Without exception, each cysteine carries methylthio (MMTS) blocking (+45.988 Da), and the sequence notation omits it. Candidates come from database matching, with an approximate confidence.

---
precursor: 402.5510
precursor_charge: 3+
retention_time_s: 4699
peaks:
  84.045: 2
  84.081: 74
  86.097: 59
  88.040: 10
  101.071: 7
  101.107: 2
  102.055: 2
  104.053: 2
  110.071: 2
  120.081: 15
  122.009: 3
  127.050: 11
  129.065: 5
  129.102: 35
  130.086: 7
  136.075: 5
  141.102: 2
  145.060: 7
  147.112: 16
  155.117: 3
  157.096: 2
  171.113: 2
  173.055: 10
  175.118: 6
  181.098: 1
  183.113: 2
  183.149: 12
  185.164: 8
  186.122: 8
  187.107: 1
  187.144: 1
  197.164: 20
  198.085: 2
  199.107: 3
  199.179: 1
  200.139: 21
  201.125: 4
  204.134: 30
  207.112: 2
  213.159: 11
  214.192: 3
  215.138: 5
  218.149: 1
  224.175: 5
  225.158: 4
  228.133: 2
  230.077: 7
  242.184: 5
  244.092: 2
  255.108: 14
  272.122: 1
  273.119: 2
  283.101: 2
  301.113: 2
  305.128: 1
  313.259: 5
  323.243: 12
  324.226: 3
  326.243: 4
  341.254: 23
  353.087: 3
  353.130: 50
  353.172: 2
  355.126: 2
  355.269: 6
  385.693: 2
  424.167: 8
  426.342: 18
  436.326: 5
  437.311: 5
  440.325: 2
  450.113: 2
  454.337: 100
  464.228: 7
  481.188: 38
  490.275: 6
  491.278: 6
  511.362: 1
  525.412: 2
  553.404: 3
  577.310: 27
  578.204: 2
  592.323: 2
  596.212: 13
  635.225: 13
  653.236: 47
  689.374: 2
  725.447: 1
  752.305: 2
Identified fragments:
- imm. K-NH3, 84.08
- imm. L/I, 86.10
- imm. D, 88.04
- int. GA-CO, 101.07
- a1, 101.11
- int. GA, 129.07
- y1-H2O, 129.10
- y1-NH3, 130.09
- int. GD-CO, 145.06
- y1, 147.11
- int. VG, 157.10
- int. GD, 173.06
- int. LV-CO, 185.16
- y2-H2O, 186.12
- y2-NH3, 187.11
- y2, 204.13
- int. LV, 213.16
- a2, 214.19
- b2-H2O, 224.18
- b2-NH3, 225.16
- int. GDG, 230.08
- b2, 242.18
- int. DGA, 244.09
- int. VGD, 272.12
- int. GDGA, 301.11
- a3, 313.26
- b3-H2O, 323.24
- b3-NH3, 324.23
- int. LVI, 326.24
- b3, 341.25
- y3, 353.13
- y4, 424.17
- a4, 426.34
- b4-H2O, 436.33
- b4-NH3, 437.31
- b4, 454.34
- y5, 481.19
- a5, 525.41
- b5, 553.40
- y6-H2O, 578.20
- y6, 596.21
- y7-H2O, 635.23
- y7, 653.24
- b7, 725.45
- y8, 752.31
Best hit: KLVIVGDGACGK
Estimated confidence: 99%
Mods: only the fixed ones
Elemental formula: C51H92N14O15S2
Monoisotopic mass: 1204.6308 Da
Precursor error: +0.3 ppm
Protein match: GTP-binding protein RHO1 (RHO1, P06780)
Protein positions: 12-23

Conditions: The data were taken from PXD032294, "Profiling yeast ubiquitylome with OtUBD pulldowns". The origin of the sample is Saccharomyces cerevisiae. Conditions of this sample: material: whole cell lysate, affinity pulldown eluate; medium: YPD; time: mid-exponential phase. Protease used: trypsin. The instrument was Q Exactive.